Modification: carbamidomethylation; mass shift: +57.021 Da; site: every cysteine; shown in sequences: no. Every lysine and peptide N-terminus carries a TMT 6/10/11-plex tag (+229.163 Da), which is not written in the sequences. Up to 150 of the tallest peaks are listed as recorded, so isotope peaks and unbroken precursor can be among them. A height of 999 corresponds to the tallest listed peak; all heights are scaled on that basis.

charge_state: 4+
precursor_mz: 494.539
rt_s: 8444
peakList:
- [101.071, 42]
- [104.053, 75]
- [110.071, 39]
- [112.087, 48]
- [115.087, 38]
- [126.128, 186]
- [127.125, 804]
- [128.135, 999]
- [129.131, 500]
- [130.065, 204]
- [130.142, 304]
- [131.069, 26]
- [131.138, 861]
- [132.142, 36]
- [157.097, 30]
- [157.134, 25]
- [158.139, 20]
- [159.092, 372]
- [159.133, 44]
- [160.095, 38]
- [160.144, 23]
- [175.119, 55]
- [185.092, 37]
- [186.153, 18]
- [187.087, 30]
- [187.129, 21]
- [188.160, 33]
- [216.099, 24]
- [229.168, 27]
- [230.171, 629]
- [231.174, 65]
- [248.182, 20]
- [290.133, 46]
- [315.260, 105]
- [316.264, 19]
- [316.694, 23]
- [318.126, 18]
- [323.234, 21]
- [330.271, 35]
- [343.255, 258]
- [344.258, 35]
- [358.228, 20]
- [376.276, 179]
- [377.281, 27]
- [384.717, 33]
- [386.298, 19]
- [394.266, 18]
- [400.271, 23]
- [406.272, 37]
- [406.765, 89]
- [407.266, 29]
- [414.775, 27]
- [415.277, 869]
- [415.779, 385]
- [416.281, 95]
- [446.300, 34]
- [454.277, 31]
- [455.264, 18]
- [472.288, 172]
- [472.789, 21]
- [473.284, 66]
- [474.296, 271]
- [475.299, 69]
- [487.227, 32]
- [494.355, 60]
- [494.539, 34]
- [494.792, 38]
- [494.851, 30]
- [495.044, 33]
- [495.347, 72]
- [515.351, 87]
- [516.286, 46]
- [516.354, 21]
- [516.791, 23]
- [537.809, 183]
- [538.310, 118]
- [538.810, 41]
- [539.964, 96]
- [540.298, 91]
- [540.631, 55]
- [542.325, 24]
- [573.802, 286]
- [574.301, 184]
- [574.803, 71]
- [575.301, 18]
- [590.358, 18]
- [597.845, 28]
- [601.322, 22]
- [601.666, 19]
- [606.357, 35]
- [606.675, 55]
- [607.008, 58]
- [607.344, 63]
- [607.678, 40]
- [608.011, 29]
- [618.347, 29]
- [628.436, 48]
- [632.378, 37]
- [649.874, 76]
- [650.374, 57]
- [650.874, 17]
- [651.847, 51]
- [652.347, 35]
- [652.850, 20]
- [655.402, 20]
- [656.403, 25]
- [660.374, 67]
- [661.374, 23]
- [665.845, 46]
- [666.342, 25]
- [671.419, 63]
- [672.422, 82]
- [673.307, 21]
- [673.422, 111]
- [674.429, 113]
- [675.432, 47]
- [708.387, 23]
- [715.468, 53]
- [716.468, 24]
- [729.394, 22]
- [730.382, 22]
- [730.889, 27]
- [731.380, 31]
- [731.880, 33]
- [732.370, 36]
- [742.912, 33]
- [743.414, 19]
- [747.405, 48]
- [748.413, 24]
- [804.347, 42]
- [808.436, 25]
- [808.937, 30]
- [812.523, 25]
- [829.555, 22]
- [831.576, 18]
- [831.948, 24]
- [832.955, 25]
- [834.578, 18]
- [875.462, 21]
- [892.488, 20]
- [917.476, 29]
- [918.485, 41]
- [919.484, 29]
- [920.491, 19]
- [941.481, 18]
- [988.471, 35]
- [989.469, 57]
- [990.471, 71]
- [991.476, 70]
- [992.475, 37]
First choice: IMWSQRDPSLRK (0.99)
Modifications: only the fixed ones | Monoisotopic mass: 1974.1239 Da | Explained intensity: 73% | Bonds covered: 9 of 11 | Neutral mass: 1974.127 Da
Matched peaks:
| m/z | ion |
|---|---|
| 101.071 | Q immonium |
| 104.053 | M immonium |
| 112.087 | R-NH3 immonium |
| 126.128 | reporter ion |
| 127.125 | reporter ion |
| 128.135 | reporter ion |
| 129.131 | reporter ion |
| 130.142 | reporter ion |
| 131.138 | reporter ion |
| 132.142 | reporter ion M+1 |
| 157.097 | internal-PS-CO |
| 159.092 | W immonium |
| 160.095 | W immonium M+1 |
| 185.092 | internal-PS |
| 216.099 | internal-SQ |
| 230.171 | whole tag |
| 231.174 | whole tag M+1 |
| 290.133 | internal-MW-CO |
| 315.260 | a(1) |
| 316.264 | a(1) M+1 |
| 318.126 | internal-MW |
| 323.234 | y(3)++ |
| 343.255 | b(1) |
| 344.258 | b(1) M+1 |
| 376.276 | y(1) |
| 377.281 | y(1) M+1 |
| 406.272 | y(5)-H2O++ |
| 406.765 | y(5)-NH3++ |
| 407.266 | y(5)-NH3++ M+1 |
| 415.277 | y(5)++ |
| 415.779 | y(5)++ M+1 |
| 416.281 | y(5)++ M+2 |
| 446.300 | a(2) |
| 454.277 | internal-PSLR |
| 474.296 | b(2) |
| 475.299 | b(2) M+1 |
| 487.227 | internal-SQRD |
| 494.539 | parent++++ |
| 494.792 | parent++++ M+1 |
| 495.044 | parent++++ M+2 |
| 515.351 | y(2)-NH3 |
| 516.286 | b(6)++ |
| 516.354 | y(2)-NH3 M+1 |
| 516.791 | b(6)++ M+1 |
| 542.325 | y(7)-NH3++ |
| 573.802 | b(7)++ |
| 574.301 | b(7)++ M+1 |
| 574.803 | b(7)++ M+2 |
| 575.301 | b(7)++ M+3 |
| 606.357 | y(8)-NH3++ |
| 628.436 | y(3)-NH3 |
| 632.378 | a(3) |
| 649.874 | y(9)-NH3++ |
| 650.374 | y(9)-NH3++ M+1 |
| 650.874 | y(9)-NH3++ M+2 |
| 660.374 | b(3) |
| 661.374 | b(3) M+1 |
| 665.845 | b(9)++ |
| 666.342 | b(9)++ M+1 |
| 715.468 | y(4)-NH3 |
| 716.468 | y(4)-NH3 M+1 |
| 729.394 | b(4)-H2O |
| 742.912 | y(10)-NH3++ |
| 743.414 | y(10)-NH3++ M+1 |
| 747.405 | b(4) |
| 748.413 | b(4) M+1 |
| 808.436 | y(11)-NH3++ |
| 808.937 | y(11)-NH3++ M+1 |
| 812.523 | y(5)-NH3 |
| 829.555 | y(5) |
| 875.462 | b(5) |

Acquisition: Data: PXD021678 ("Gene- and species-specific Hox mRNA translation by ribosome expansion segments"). The sample originates from Mus musculus. Recorded for this sample: strain: C3H/10T1/2; material: cell lysate; extract: 4xS1m aptamer RNA pulldown, RNase A eluate. The proteins had been digested by trypsin. The instrument was LTQ Orbitrap Elite, and the fragmentation method was HCD.